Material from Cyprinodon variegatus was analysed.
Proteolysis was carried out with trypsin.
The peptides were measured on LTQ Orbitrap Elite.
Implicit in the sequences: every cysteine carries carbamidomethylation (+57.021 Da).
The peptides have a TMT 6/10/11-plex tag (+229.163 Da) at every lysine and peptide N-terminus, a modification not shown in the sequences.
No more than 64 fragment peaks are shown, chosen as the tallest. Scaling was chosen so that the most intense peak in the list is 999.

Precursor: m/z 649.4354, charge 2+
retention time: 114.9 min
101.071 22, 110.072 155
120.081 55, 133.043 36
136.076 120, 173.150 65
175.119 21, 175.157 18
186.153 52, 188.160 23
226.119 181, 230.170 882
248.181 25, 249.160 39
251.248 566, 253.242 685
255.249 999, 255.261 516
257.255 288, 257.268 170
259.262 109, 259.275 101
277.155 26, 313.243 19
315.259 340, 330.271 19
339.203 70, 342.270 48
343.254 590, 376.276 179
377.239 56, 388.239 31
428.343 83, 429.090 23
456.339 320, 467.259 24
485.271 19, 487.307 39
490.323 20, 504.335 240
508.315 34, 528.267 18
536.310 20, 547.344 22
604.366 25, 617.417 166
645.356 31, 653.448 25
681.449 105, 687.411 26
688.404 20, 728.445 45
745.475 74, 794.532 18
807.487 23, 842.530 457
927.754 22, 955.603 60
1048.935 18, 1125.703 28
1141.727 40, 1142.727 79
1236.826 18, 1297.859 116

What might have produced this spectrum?
LLPQIQK
Probability correct: 99%

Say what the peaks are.
101.071 Imm-Q; 230.170 cleaved tag; 315.259 a1; 339.203 internal LPQ; 343.254 b1; 376.276 y1; 428.343 a2; 456.339 b2; 467.259 internal PQIQ; 487.307 y2-NH3; 504.335 y2; 617.417 y3; 681.449 b4; 728.445 y4-NH3; 745.475 y4; 794.532 b5; 842.530 y5; 1297.859 precursor